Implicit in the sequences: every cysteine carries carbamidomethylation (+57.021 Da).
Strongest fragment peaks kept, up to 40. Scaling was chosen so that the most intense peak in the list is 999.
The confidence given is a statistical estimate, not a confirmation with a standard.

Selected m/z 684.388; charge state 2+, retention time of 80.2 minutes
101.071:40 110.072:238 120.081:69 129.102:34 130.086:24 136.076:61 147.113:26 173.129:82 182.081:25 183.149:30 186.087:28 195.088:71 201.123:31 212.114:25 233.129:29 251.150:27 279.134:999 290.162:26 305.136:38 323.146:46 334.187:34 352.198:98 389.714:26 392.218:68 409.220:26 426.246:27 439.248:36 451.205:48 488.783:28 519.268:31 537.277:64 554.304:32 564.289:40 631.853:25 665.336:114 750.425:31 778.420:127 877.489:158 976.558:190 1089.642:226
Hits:
#1 TLHGQQLVVLPY	secure, 99%
Modified residues: none
Chemical formula: C64H102N16O17
Theoretical neutral mass: 1366.7609 Da
Intensity explained: 84%
Backbone bonds with an ion: 9 of 11
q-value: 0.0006
Measured neutral mass: 1366.761 Da
Stretches of unproven order: T1-H3
Peak assignments: y1+ +Y 182.081; y2+ +P 279.134; y3+ +L 392.218; b3+ +TLH 352.198; b4+ +G 409.220; b5+ +Q 537.277; b6+ +Q 665.336; b7+ +L 778.420; b7++ 389.714; b8+ +V 877.489; b8++ 439.248; b9+ +V 976.558; b9++ 488.783; b10+ +L 1089.642; b3-H2O+ 334.187; b5-H2O+ 519.268; a7+ 750.425; internal GQ 186.087; internal HG 195.088; internal LH 251.150; internal HGQ 323.146; internal HGQQ 451.205; imm. Q 101.071; imm. H 110.072; imm. Y 136.076

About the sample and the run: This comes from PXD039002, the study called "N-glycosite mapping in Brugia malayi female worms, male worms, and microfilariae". The sample is from Brugia malayi. Sample conditions: material: microfilariae; time: microfilariae; treatment: PNGase F deglycosylation in 18O water; extract: total tryptic peptides (no enrichment). Peptides were produced with trypsin as the protease. These are HCD spectra acquired on Q Exactive.